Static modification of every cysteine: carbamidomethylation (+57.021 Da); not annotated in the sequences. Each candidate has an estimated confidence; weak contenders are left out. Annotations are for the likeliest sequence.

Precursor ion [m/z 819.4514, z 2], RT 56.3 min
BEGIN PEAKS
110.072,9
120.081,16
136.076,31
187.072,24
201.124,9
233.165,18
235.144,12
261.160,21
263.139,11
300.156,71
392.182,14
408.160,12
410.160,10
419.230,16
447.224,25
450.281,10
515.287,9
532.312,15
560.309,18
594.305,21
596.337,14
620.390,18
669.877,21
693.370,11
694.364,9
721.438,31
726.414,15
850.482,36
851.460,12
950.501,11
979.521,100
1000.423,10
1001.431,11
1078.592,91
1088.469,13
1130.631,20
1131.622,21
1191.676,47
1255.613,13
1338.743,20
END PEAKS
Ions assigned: {"450.281": "y3", "620.390": "y5", "721.438": "y6", "850.482": "y7", "979.521": "y8", "1078.592": "y9", "1191.676": "y10", "596.337": "y10^2", "1338.743": "y11", "669.877": "y11^2", "726.414": "y12^2", "187.072": "b2", "300.156": "b3", "447.224": "b4", "560.309": "b5", "419.230": "a4", "532.312": "a5", "233.165": "internal LF-CO", "261.160": "internal LF", "120.081": "imm F"}
What it could be:
* GELFLVEETGLFRK: confident, 99%
Mods: none
Calculated mass: 1636.8825 Da
Precursor error: +3.5 ppm
Explained intensity: 70%
Backbone bonds with an ion: 9 of 13
Species: Homo sapiens
Neutral mass: 1636.888 Da
Residues whose order the peaks leave open: G1-E2, G10-L11, F12-K14

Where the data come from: Organism: Homo sapiens. Protease for the digest: trypsin. Fragmentation: HCD.